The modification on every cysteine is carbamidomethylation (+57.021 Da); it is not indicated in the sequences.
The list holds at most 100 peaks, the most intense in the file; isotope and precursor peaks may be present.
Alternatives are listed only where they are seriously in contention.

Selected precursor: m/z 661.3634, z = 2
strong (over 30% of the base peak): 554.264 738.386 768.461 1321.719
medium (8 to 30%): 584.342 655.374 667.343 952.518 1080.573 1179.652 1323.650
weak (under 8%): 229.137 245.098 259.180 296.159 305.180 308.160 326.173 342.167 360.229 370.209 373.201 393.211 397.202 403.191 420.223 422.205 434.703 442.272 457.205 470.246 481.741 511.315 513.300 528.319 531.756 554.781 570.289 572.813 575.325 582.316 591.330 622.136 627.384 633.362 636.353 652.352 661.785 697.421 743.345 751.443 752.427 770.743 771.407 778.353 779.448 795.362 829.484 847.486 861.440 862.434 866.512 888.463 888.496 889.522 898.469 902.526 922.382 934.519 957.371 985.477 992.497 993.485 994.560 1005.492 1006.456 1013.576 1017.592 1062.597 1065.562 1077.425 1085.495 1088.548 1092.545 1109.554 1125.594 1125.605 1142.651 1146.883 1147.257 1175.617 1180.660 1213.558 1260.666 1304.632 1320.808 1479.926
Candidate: AAVQK[+86.0368]AIPM[+15.9949]YK [90%]
Mods: hydroxyisobutyrylation on K5 and oxidation on M9
Theoretical neutral mass: 1320.7112 Da
Mass error: +0.8 ppm
Matched intensity: 71%
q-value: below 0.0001
Observed mass: 1320.712 Da
Residues the ladder does not order: M9-Y10
Assignments: {"370.21": "b4+", "393.21": "y3-CH4SO+", "457.21": "y3+", "513.30": "int AVQK[+86.0368]", "554.26": "y4+", "584.34": "b5+", "627.38": "a6+", "652.35": "p-H2O++", "655.37": "b6+", "667.34": "y5+", "738.39": "y6+", "751.44": "b7-NH3+", "768.46": "b7+", "952.52": "y7+", "1080.57": "y8+", "1175.62": "b10+", "1179.65": "y9+", "1180.66": "y9+ M+1", "1321.72": "p+"}

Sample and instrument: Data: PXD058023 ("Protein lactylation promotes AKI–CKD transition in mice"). The biological source of the sample is Mus musculus. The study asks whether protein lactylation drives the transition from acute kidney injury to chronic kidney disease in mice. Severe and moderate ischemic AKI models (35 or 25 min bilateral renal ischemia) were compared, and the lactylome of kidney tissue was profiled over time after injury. Recorded for this sample: material: kidney. The digesting enzyme was trypsin. Instrument | timsTOF Pro. The peak lists were processed by MaxQuant, which moves fragments of known charge to their 1+ m/z.